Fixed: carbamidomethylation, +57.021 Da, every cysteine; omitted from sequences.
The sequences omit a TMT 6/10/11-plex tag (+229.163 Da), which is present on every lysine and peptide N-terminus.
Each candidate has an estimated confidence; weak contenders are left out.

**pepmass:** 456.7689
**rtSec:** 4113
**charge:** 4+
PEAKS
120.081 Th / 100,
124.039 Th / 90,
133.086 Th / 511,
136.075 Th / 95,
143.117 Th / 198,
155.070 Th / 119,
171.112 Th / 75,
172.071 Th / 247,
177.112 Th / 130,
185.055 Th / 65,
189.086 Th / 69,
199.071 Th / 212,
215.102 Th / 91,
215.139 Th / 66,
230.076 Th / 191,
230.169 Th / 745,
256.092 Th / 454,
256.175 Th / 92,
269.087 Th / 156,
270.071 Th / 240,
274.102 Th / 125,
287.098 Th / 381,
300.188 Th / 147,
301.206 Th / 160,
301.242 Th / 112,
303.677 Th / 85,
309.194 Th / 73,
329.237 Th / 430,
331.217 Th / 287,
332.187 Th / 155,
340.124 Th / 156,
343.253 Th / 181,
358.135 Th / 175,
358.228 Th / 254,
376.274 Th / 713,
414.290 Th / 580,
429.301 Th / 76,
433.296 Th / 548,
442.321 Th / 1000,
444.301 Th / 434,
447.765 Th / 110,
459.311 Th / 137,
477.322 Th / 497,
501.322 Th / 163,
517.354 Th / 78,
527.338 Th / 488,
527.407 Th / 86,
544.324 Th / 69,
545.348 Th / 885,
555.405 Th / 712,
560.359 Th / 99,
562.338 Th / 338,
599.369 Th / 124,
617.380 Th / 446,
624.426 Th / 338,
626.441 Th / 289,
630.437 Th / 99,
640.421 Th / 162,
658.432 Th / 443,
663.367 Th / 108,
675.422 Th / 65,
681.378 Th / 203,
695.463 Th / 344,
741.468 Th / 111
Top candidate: TLTIVDTGIGM(ox)TK
ID confidence: tentative, 50%
Next best: TLTLVDTGIGM(ox)TK [tentative, 50%]
I/L variants: identical fragment masses.
Identified fragments (top candidate):
- 545.348: b3
- 230.169: intact tag
- 376.274: y1
- 477.322: y2
- 527.338: b3-H2O
- 256.092: internal DTG-H2O
- 617.380: y4-CH4SO
- 658.432: b4
- 444.301: b2
- 331.217: b1
- 681.378: y4
- 640.421: b4-H2O
- 332.187: y4-H2O++
- 459.311: y2-H2O
- 274.102: internal DTG
- 663.367: y4-H2O
- 560.359: y3-CH4SO
- 630.437: a4
- 303.677: y3-H2O++
- 517.354: a3

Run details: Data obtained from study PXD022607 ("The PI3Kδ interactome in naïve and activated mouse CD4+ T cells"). Sample from Mus musculus. Sample conditions: material: CD4+ T cell blasts; extract: streptavidin affinity purification; mixed: p110δ-AviTag vs control pull-down, unstimulated vs TCR-stimulated. Digestion was done with trypsin. MS/MS on Q Exactive Plus, fragmentation by HCD.